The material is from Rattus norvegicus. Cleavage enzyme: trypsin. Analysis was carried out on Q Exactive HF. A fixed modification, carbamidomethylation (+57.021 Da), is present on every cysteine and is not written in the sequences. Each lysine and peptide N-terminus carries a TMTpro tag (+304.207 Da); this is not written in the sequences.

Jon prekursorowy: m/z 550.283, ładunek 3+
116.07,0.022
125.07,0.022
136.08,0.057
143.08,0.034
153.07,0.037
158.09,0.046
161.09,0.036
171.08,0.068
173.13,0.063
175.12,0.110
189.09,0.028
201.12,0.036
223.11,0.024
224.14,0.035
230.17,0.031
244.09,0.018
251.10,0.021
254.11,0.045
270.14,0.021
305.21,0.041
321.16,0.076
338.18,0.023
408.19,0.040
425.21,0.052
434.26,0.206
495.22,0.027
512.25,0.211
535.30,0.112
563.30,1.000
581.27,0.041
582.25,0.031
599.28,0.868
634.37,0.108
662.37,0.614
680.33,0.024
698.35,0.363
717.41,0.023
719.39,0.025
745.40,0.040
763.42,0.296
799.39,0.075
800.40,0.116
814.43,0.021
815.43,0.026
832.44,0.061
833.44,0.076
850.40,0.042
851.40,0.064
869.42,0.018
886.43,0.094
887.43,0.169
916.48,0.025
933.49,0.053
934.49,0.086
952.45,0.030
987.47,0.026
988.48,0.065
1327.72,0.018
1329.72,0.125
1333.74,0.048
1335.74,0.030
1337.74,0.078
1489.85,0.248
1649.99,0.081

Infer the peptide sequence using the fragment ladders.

Charge 3+ and m/z 550.283 put the neutral mass of the precursor at 1647.827 Da.

y series read C-terminus first; origin at water plus a proton (19.018):
y1 175.12: +156.10 = R
y2 338.18: +163.06 = Y
y3 425.21: +87.03 = S
y4 512.25: +87.04 = S
y5 599.28: +87.03 = S
y6 698.35: +99.07 = V
y7 799.39: +101.04 = T
y8 886.43: +87.04 = S
y9 987.47: +101.04 = T
Remainder from the last y ion to MH+: 661.36 = a gap (residues unknown)

Series: b; read from: N-terminus; start: a proton (1.007):
b1 434.26: +433.25 = E with the terminal +304.21
b2 563.30: +129.04 = E
b3 662.37: +99.07 = V
b4 763.42: +101.05 = T

The matched peptide is EEVTSTVSSSYR, calculated mass 1647.828 Da.

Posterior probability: 0.99
Ions assigned: 136.08 immonium Y; 158.09 y1-NH3; 161.09 TS-CO internal; 171.08 TS-H2O internal; 173.13 VT-CO internal; 175.12 y1; 189.09 TS internal; 201.12 VT internal; 223.11 SY-CO internal; 251.10 SY internal; 305.21 whole tag; 321.16 y2-NH3; 338.18 y2; 408.19 y3-NH3; 425.21 y3; 434.26 b1; 495.22 y4-NH3; 512.25 y4; 535.30 a2; 563.30 b2; 581.27 y5-H2O; 582.25 y5-NH3; 599.28 y5; 634.37 a3; 662.37 b3; 680.33 y6-H2O; 698.35 y6; 745.40 b4-H2O; 763.42 b4; 799.39 y7; 832.44 b5-H2O; 886.43 y8; 933.49 b6-H2O; 987.47 y9